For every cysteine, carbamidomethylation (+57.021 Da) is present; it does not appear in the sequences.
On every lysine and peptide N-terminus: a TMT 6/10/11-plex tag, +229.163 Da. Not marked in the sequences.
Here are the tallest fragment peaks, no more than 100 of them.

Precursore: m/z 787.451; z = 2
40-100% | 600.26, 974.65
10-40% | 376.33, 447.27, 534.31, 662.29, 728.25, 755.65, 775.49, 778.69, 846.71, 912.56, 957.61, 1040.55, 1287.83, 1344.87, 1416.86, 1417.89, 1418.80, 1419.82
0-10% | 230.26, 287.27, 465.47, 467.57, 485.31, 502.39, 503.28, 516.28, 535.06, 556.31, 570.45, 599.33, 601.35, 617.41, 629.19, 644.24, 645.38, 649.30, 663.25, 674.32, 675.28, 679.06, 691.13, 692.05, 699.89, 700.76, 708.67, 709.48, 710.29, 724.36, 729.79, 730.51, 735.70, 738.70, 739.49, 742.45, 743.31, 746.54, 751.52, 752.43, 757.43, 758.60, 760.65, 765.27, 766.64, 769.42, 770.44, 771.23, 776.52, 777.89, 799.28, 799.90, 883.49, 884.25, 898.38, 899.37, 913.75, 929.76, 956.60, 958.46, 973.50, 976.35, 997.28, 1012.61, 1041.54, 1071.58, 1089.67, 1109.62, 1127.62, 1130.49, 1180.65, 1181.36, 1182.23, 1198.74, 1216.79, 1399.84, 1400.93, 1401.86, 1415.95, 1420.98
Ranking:
#1 GPTDQALQSAK, probability 99%
Mods: only the fixed ones
Monoisotopic mass: 1572.8877 Da
Bond coverage: 9 of 10
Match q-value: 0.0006
Protein's organism: Paratrimastix pyriformis
Observed mass: 1572.887 Da
Matched peaks: b4 (600.26), y7 (974.65), precursor-H2O++ (778.69), y3 (534.31), b8 (1040.55), y1 (376.33), y7-NH3 (957.61), y6 (846.71), b5 (728.25), y4 (662.29), b7 (912.56), y5 (775.49), y10 (1287.83), y2 (447.27), b6 (799.28), b10 (1198.74), b9 (1127.62), b4 isotope (601.35), y7-H2O (956.60), b10-H2O (1180.65), b3 (485.31), y8 (1089.67), b1 (287.27), b8 isotope (1041.54), y5-NH3 (758.60), b9-H2O (1109.62), y8-H2O (1071.58), y5 isotope (776.52), y7-NH3 isotope (958.46), b7 isotope (913.75), y4 isotope (663.25)

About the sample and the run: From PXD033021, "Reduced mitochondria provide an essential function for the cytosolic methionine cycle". Sample: Paratrimastix pyriformis. The peptides come from proteins digested with trypsin. Spectra were acquired by CID fragmentation; the instrument was Orbitrap Fusion. Expect fragment mass errors of up to 0.5 m/z.